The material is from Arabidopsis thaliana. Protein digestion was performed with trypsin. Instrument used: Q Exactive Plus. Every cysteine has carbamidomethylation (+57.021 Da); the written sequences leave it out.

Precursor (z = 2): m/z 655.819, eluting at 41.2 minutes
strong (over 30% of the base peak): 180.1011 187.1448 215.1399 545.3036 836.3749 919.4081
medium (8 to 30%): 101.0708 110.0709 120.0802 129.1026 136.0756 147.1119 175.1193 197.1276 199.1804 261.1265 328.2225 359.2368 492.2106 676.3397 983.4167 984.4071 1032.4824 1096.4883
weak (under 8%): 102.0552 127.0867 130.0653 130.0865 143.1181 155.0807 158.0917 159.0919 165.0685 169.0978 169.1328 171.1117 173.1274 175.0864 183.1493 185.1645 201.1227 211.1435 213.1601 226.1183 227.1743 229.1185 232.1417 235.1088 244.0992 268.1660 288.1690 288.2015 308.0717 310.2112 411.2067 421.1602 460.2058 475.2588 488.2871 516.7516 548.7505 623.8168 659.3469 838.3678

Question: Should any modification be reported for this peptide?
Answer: Yes. Mods: oxidation on M4.

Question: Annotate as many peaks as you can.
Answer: 175.1193 y1 | 288.2015 y2 | 359.2368 y3 | 488.2871 y4 | 545.3036 y5 | 676.3397 y6 | 836.3749 y7 | 983.4167 y8 | 492.2106 y8(2+) | 1096.4883 y9 | 548.7505 y9(2+) | 215.1399 b2 | 328.2225 b3 | 475.2588 b4 | 158.0917 y1-17 | 919.4081 y8-64 | 460.2058 y8-64(2+) | 516.7516 y9-64(2+) | 197.1276 b2-18 | 310.2112 b3-18 | 187.1448 a2 | 623.8168 parent-64(2+) | 199.1804 internal LL-28 | 227.1743 internal LL | 261.1265 internal LM[Oxidation] | 308.0717 internal M[Oxidation]C | 421.1602 internal LM[Oxidation]C | 102.0552 immonium E

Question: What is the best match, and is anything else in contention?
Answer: TLLM[Oxidation]CMGEALR (prob. 0.99)

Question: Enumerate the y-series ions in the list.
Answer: y1, y2, y3, y4, y5, y6, y7, y8 and y9.

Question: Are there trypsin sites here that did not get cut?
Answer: Missed sites: 0.